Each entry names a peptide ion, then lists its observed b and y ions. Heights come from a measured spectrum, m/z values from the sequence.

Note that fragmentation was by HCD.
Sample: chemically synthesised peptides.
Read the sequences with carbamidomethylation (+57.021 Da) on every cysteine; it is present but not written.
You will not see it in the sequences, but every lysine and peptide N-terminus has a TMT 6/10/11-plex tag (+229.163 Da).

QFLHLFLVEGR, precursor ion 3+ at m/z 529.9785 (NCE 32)
120.081 | 0.03 <Imm-F>; 175.119 | 0.02 <y1+>; 232.140 | 0.14 <y2+>; 358.229 | 0.04 <b1+>; 361.183 | 0.06 <y3+>; 378.224 | 1.00 <b4++>; 434.766 | 0.33 <b5++>; 460.251 | 0.17 <y4+>; 485.777 | 0.06 <y8++>; 505.297 | 0.16 <b2+>;
508.300 | 0.18 <b6++>; 564.842 | 0.09 <b7++>; 573.336 | 0.29 <y5+>; 614.376 | 0.02 <b8++>; 618.381 | 0.50 <b3+>; 678.898 | 0.02 <b9++>; 720.404 | 0.51 <y6+>; 755.440 | 0.11 <b4+>; 833.488 | 0.21 <y7+>; 970.547 | 0.02 <y8+>

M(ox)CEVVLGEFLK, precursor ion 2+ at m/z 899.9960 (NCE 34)
376.276 | 1.00 <y1+>; 377.206 | 0.13 <b1+>; 489.360 | 0.39 <y2+>; 537.236 | 0.03 <b2+>; 636.428 | 0.55 <y3+>; 666.279 | 0.16 <b3+>; 765.347 | 0.16 <b4+>; 765.471 | 0.14 <y4+>; 822.492 | 0.91 <y5+>; 864.416 | 0.18 <b5+>;
935.576 | 0.67 <y6+>; 977.500 | 0.09 <b6+>; 1034.645 | 0.45 <y7+>; 1133.713 | 0.21 <y8+>; 1163.564 | 0.07 <b8+>; 1262.756 | 0.17 <y9+>; 1310.632 | 0.05 <b9+>; 1422.786 | 0.20 <y10+>

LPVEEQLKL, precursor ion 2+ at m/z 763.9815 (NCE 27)
343.254 | 1.00 <b1+>; 489.360 | 0.07 <y2+>; 539.375 | 0.02 <b3+>; 592.858 | 0.22 <y8++>; 602.444 | 0.04 <y3+>; 668.418 | 0.08 <b4+>; 698.434 | 0.33 <b8++>; 730.502 | 0.06 <y4+>; 797.461 | 0.04 <b5+>; 859.545 | 0.08 <y5+>;
925.519 | 0.02 <b6+>; 988.588 | 0.05 <y6+>; 1038.603 | 0.04 <b7+>; 1184.709 | 0.80 <y8+>

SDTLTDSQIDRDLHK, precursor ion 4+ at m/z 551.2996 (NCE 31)
257.171 | 0.38 <y2++>; 299.854 | 0.17 <y5+++>; 313.713 | 0.60 <y3++>; 375.891 | 0.02 <y7+++>; 376.276 | 0.47 <y1+>; 432.229 | 0.12 <b2+>; 447.588 | 0.28 <y9+++>; 449.277 | 0.11 <y5++>; 485.930 | 0.14 <y10+++>; 506.790 | 0.27 <y6++>;
513.335 | 0.11 <y2+>; 519.612 | 0.30 <y11+++>; 533.277 | 0.92 <b3+>; 563.333 | 0.62 <y7++>; 627.362 | 0.44 <y8++>; 646.361 | 0.66 <b4+>; 670.878 | 0.83 <y9++>; 728.391 | 0.91 <y10++>; 747.409 | 0.16 <b5+>; 778.915 | 0.74 <y11++>;
788.886 | 1.00 <b12++>; 835.457 | 0.02 <y12++>; 845.428 | 0.30 <b13++>; 862.436 | 0.31 <b6+>; 949.468 | 0.03 <b7+>; 1305.637 | 0.02 <b10+>

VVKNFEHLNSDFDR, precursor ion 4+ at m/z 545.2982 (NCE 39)
175.119 | 0.22 <y1+>; 290.146 | 0.01 <y2+>; 329.239 | 0.05 <b1+>; 393.286 | 0.08 <b3++>; 428.307 | 0.03 <b2+>; 437.214 | 0.19 <y3+>; 438.264 | 0.18 <b7+++>; 450.308 | 0.29 <b4++>; 475.959 | 0.01 <b8+++>; 502.233 | 0.04 <y8++>;
513.973 | 0.02 <b9+++>; 523.842 | 0.22 <b5++>; 552.241 | 0.03 <y4+>; 581.326 | 0.03 <b11+++>; 588.363 | 1.00 <b6++>; 639.273 | 0.13 <y5+>; 640.289 | 0.04 <y10++>; 656.893 | 0.17 <b7++>; 668.691 | 0.01 <b13+++>; 753.316 | 0.27 <y6+>;
866.400 | 0.10 <y7+>; 1003.459 | 0.02 <y8+>

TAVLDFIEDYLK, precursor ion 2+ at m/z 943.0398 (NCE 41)
331.218 | 0.48 <b1+>; 376.276 | 0.59 <y1+>; 402.255 | 0.94 <b2+>; 489.360 | 0.26 <y2+>; 501.323 | 0.68 <b3+>; 614.407 | 0.22 <b4+>; 652.423 | 0.47 <y3+>; 729.434 | 1.00 <b5+>; 767.450 | 0.15 <y4+>; 876.503 | 0.31 <b6+>;
896.493 | 0.13 <y5+>; 989.587 | 0.09 <b7+>; 1009.577 | 0.06 <y6+>; 1118.630 | 0.05 <b8+>; 1156.645 | 0.11 <y7+>; 1233.656 | 0.18 <b9+>; 1271.672 | 0.05 <y8+>; 1384.756 | 0.04 <y9+>; 1396.720 | 0.02 <b10+>; 1483.825 | 0.01 <y10+>;
1554.862 | 0.01 <y11+>

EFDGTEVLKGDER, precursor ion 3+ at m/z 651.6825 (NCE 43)
175.119 | 0.37 <y1+>; 304.162 | 1.00 <y2+>; 359.213 | 0.20 <b1+>; 419.188 | 0.01 <y3+>; 476.210 | 0.04 <y4+>; 506.281 | 0.08 <b2+>; 523.314 | 0.04 <y7++>; 621.308 | 0.22 <b3+>; 666.870 | 0.07 <y10++>; 678.330 | 0.06 <b4+>;
779.377 | 0.06 <b5+>; 825.443 | 0.05 <b11++>; 833.468 | 0.01 <y5+>; 908.420 | 0.11 <b6+>; 946.552 | 0.01 <y6+>; 1007.488 | 0.04 <b7+>; 1120.572 | 0.02 <b8+>; 1174.663 | 0.01 <y8+>

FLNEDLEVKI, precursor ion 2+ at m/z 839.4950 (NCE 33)
377.239 | 0.93 <b1+>; 489.360 | 0.65 <y2+>; 490.323 | 0.54 <b2+>; 588.428 | 0.55 <y3+>; 604.366 | 0.23 <b3+>; 717.471 | 0.31 <y4+>; 733.408 | 0.26 <b4+>; 773.948 | 1.00 <b9++>; 830.555 | 0.83 <y5+>; 848.435 | 1.00 <b5+>;
945.582 | 0.24 <y6+>; 961.519 | 0.19 <b6+>; 1074.624 | 0.16 <y7+>; 1090.562 | 0.43 <b7+>; 1188.667 | 0.38 <y8+>; 1189.630 | 0.41 <b8+>; 1301.751 | 0.30 <y9+>

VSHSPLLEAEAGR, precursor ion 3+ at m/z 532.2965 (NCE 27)
175.119 | 0.02 <y1+>; 232.140 | 0.03 <y2+>; 277.168 | 0.29 <b3++>; 303.178 | 0.15 <y3+>; 316.654 | 0.01 <y6++>; 320.684 | 0.68 <b4++>; 329.239 | 0.03 <b1+>; 369.211 | 0.17 <b5++>; 373.196 | 0.03 <y7++>; 416.271 | 0.06 <b2+>;
425.753 | 0.91 <b6++>; 432.220 | 0.14 <y4+>; 478.264 | 1.00 <y9++>; 482.295 | 0.33 <b7++>; 503.257 | 0.45 <y5+>; 521.780 | 0.16 <y10++>; 546.816 | 0.32 <b8++>; 553.330 | 0.31 <b3+>; 582.335 | 0.10 <b9++>; 632.300 | 0.71 <y6+>;
640.362 | 0.76 <b4+>; 646.856 | 0.05 <b10++>; 745.384 | 0.60 <y7+>; 850.498 | 0.03 <b6+>; 858.468 | 0.16 <y8+>; 955.521 | 0.27 <y9+>; 963.582 | 0.01 <b7+>; 1042.553 | 0.02 <y10+>

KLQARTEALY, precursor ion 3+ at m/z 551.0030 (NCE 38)
182.081 | 1.00 <y1+>; 294.218 | 0.33 <b1++>; 295.165 | 0.20 <y2+>; 350.760 | 0.13 <b2++>; 414.789 | 0.27 <b3++>; 450.308 | 0.12 <b4++>; 528.358 | 0.05 <b5++>; 578.882 | 0.04 <b6++>; 587.428 | 0.02 <b1+>; 643.403 | 0.65 <b7++>;
678.922 | 0.54 <b8++>; 735.464 | 0.17 <b9++>; 752.394 | 0.02 <y6+>; 823.431 | 0.05 <y7+>; 951.489 | 0.05 <y8+>; 1064.573 | 0.10 <y9+>

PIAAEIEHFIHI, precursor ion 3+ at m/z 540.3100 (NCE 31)
132.102 | 0.12 <y1+>; 269.161 | 0.35 <y2+>; 333.690 | 0.35 <y5++>; 382.245 | 0.09 <y3+>; 398.211 | 0.25 <y6++>; 440.307 | 0.16 <b2+>; 454.753 | 0.17 <y7++>; 511.344 | 0.37 <b3+>; 519.274 | 0.16 <y8++>; 529.313 | 0.15 <y4+>;
545.808 | 0.72 <b8++>; 582.381 | 0.40 <b4+>; 619.343 | 1.00 <b9++>; 666.372 | 0.32 <y5+>; 675.885 | 0.98 <b10++>; 711.424 | 0.95 <b5+>; 744.414 | 0.23 <b11++>; 795.415 | 0.24 <y6+>; 824.508 | 0.22 <b6+>; 908.499 | 0.09 <y7+>;
953.551 | 0.29 <b7+>

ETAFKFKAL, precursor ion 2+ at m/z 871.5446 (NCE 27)
359.213 | 0.24 <b1+>; 460.260 | 0.14 <b2+>; 531.298 | 0.12 <b3+>; 560.397 | 0.14 <y3+>; 641.918 | 0.07 <y7++>; 678.366 | 0.15 <b4+>; 692.442 | 0.48 <y8++>; 707.465 | 0.20 <y4+>; 770.479 | 0.85 <b7++>; 805.997 | 1.00 <b8++>;
1035.624 | 0.14 <b5+>; 1064.723 | 0.14 <y5+>; 1182.692 | 0.09 <b6+>; 1211.792 | 0.08 <y6+>; 1282.829 | 0.07 <y7+>; 1383.876 | 0.12 <y8+>

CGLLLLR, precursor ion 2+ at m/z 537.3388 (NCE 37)
175.119 | 0.87 <y1+>; 288.203 | 0.06 <y2+>; 390.201 | 0.11 <b1+>; 401.287 | 0.04 <y3+>; 447.222 | 0.12 <b2+>; 514.371 | 0.04 <y4+>; 560.306 | 0.57 <b3+>; 627.455 | 0.03 <y5+>; 673.390 | 1.00 <b4+>; 684.477 | 0.23 <y6+>;
786.474 | 0.75 <b5+>; 899.559 | 0.20 <b6+>